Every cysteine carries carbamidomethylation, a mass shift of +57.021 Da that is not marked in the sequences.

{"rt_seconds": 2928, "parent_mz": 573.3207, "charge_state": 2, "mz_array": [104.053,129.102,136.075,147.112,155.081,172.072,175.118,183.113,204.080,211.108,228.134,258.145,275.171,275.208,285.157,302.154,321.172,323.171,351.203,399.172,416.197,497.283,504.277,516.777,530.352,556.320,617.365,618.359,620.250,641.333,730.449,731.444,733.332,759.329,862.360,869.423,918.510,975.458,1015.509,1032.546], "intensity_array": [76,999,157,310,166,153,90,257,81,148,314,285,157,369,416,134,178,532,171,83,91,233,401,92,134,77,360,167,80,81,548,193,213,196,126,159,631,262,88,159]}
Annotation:
immonium M 104.053
y1-H2O 129.102
y1 147.112
int(NG) 172.072
b2-NH3 211.108
b2 228.134
y2 275.208
b3 285.157
int(GML) 302.154
b4-NH3 399.172
b4 416.197
y4 504.277
y9(2+) 516.777
y5 617.365
y6 730.449
y8 918.510
y9-NH3 1015.509
y9 1032.546
Possible sequences: {"LNGMLLNDKK": "99%"}
Elemental formula: C49H88N14O15S
Error: -0.5 ppm
Explained intensity: 57%
Order taken from the database: N7-D8

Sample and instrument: Proteolytic enzyme: trypsin. The instrument used was Q Exactive.